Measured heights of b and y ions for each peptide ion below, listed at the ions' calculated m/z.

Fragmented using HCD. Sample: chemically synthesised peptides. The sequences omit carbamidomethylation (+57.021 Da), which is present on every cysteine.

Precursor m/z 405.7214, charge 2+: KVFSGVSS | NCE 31
106.050 90 y1
193.082 100 y2
228.171 6 b2
353.200 2 b7^2
375.239 7 b3
462.271 8 b4
519.293 42 b5
618.361 41 b6
705.393 8 b7

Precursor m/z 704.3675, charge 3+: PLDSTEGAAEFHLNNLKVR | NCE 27
175.119 7 y1
211.144 24 b2
326.171 22 b3
413.203 5 b4
497.301 5 y8^2
570.835 10 y9^2
629.409 2 y5
635.357 2 y10^2
643.293 5 b6
670.875 7 y11^2
706.394 5 y12^2
734.905 29 y13^2
743.452 12 y6
799.426 20 y14^2
849.950 22 y15^2
856.536 10 y7
893.466 27 y16^2
950.979 100 y17^2
971.432 2 b10
993.595 7 y8
1007.521 37 y18^2
1140.664 5 y9
1340.743 2 y11

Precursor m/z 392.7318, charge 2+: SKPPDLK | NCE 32
147.113 12 y1
216.134 14 b2
260.197 28 y2
285.168 9 y5^2
375.224 6 y3
472.277 26 y4
525.267 2 b5
569.329 100 y5
638.351 1 b6

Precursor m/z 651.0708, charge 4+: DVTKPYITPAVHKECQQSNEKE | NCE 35
148.060 42 y1
215.103 75 b2
271.153 1 b5^2
276.155 82 y2
316.150 27 b3
352.684 3 b6^2
409.226 1 b7^2
444.245 9 b4
459.750 8 b8^2
472.877 6 y11^3
505.900 5 y12^3
519.241 19 y4
527.287 4 b14^3
529.579 3 y13^3
541.298 6 b5
561.930 47 y14^3
595.613 7 y15^3
606.273 31 y5
640.283 22 y10^2
704.361 76 b6
708.812 50 y11^2
720.013 6 y18^3
734.332 10 y6
758.346 26 y12^2
793.865 24 y13^2
817.445 40 b7
842.391 100 y14^2
862.390 5 y7
892.915 20 y15^2
918.493 10 b8
949.457 7 y16^2
1022.421 9 y8
1030.989 5 y17^2
1079.515 11 y18^2
1086.583 2 b10
1151.463 11 y9
1279.558 8 y10

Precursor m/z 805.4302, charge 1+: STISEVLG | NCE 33
189.087 60 b2
189.123 31 y2
288.192 10 y3
302.171 48 b3
389.203 62 b4
518.246 100 b5
617.314 54 b6

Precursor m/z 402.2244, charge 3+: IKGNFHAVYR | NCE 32
175.119 44 y1
323.177 42 y5^2
338.182 16 y2
396.711 12 y6^2
437.251 26 y3
453.733 4 y7^2
482.243 30 y8^2
508.288 100 y4
546.291 34 y9^2
645.347 63 y5
792.415 19 y6
906.458 7 y7
963.480 24 y8

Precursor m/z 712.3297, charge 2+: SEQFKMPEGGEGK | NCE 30
147.113 18 y1
204.134 29 y2
217.082 21 b2
333.177 7 y3
345.140 50 b3
390.198 7 y4
447.220 21 y5
492.209 25 b4
604.292 18 y11^2
673.315 100 y7
751.344 32 b6
804.356 54 y8
932.451 32 y9
1079.519 29 y10
1207.578 7 y11

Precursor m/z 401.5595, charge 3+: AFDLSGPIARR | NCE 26
175.119 4 y1
219.113 7 b2
306.701 1 y5^2
334.140 6 b3
335.211 7 y6^2
378.727 20 y7^2
435.269 45 y8^2
492.783 100 y9^2
566.317 16 y10^2
756.448 2 y7

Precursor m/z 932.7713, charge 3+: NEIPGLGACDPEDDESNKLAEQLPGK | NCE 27
244.093 59 b2
301.187 16 y3
357.177 42 b3
414.271 3 y4
542.330 3 y5
624.335 3 b6
742.409 4 y7
855.493 3 y8
885.431 10 y16^2
942.945 1 y17^2
1022.960 4 y18^2
1058.479 3 y19^2
1086.989 15 y20^2
1143.531 3 y21^2
1172.042 5 y22^2
1220.568 100 y23^2
1277.110 3 y24^2
1313.706 1 y12
1428.733 3 y13
1769.855 6 y16

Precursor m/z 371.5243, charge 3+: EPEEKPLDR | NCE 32
175.119 26 y1
227.103 2 b2
250.645 14 y4^2
290.146 13 y2
314.692 6 y5^2
356.145 1 b3
379.214 1 y6^2
403.230 19 y3
500.283 100 y4
628.378 5 y5
757.420 2 y6

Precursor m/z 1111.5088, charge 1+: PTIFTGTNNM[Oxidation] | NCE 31
166.053 28 y1
199.108 100 b2
280.096 80 y2
312.192 95 b3
394.139 56 y3
459.260 99 b4
495.187 31 y4
552.208 36 y5
560.308 56 b5
653.256 85 y6
718.377 33 b7
800.324 41 y7
946.463 30 b9

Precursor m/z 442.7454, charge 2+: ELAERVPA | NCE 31
187.108 58 y2
243.134 7 b2
321.682 2 y6^2
442.277 22 y4
571.320 35 y5
599.315 8 b5
642.357 100 y6
698.383 5 b6
755.441 4 y7

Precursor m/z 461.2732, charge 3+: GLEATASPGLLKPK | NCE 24
147.113 1 y1
171.113 67 b2
244.166 21 y2
300.155 18 b3
371.193 6 b4
372.261 8 y3
376.755 56 y7^2
420.271 44 y8^2
455.790 26 y9^2
472.240 2 b5
485.345 9 y4
506.314 50 y10^2
541.832 73 y11^2
598.429 3 y5
606.353 100 y12^2
655.450 11 y6
752.503 64 y7
839.535 22 y8
910.572 12 y9
1011.620 6 y10

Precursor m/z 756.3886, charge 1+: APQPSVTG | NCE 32
169.097 6 b2
177.087 5 y2
276.155 6 y3
297.156 20 b3
363.187 3 y4
394.208 8 b4
460.240 100 y5
481.241 7 b5
580.309 19 b6
588.299 6 y6
681.357 6 b7
685.352 8 y7